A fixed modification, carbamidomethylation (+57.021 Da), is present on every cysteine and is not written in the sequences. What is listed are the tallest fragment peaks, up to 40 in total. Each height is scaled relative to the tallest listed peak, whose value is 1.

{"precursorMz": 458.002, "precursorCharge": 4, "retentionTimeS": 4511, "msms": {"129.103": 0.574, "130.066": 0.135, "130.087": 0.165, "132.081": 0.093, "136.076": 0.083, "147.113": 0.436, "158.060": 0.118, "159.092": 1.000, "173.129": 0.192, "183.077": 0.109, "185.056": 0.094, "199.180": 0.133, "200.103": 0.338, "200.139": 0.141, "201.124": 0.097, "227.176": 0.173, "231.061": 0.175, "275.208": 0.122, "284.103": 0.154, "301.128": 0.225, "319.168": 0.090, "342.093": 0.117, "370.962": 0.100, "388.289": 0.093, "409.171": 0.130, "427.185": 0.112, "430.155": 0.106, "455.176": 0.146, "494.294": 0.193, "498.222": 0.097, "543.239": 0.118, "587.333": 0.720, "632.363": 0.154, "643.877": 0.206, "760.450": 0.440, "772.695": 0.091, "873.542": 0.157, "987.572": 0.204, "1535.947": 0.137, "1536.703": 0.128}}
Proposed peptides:
1. AQN[+0.9840]DLIWNIKDELKK [confident]
Chemical formula: C82H133N21O26; Intensity explained: 72%; Bond coverage: 11 of 14; Protein match: Poly [ADP-ribose] polymerase 1 (PARP1, P09874); Position in protein: 240-254; Taxon: Homo sapiens; Residues whose order the peaks leave open: A1-Q2, N3-D4, D11-E12
Marked peaks:
| m/z | ion |
|---|---|
| 159.092 | imm W |
| 587.333 | y9++ |
| 129.103 | y1-H2O |
| 760.450 | y6 |
| 147.113 | y1 |
| 200.103 | b2 |
| 301.128 | int WN |
| 643.877 | y10++ |
| 987.572 | y8 |
| 494.294 | y8++ |
| 231.061 | int N[+0.9840]D |
| 227.176 | int LI |
| 130.087 | y1-NH3 |
| 873.542 | y7 |
| 632.363 | y5 |
| 199.180 | int LI-CO |
| 275.208 | y2 |
| 543.239 | b5 |
| 183.077 | b2-NH3 |
| 430.155 | b4 |
| 388.289 | y3 |

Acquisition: The material is from Homo sapiens. Enzyme used for proteolysis: trypsin. Fragmentation was carried out by HCD.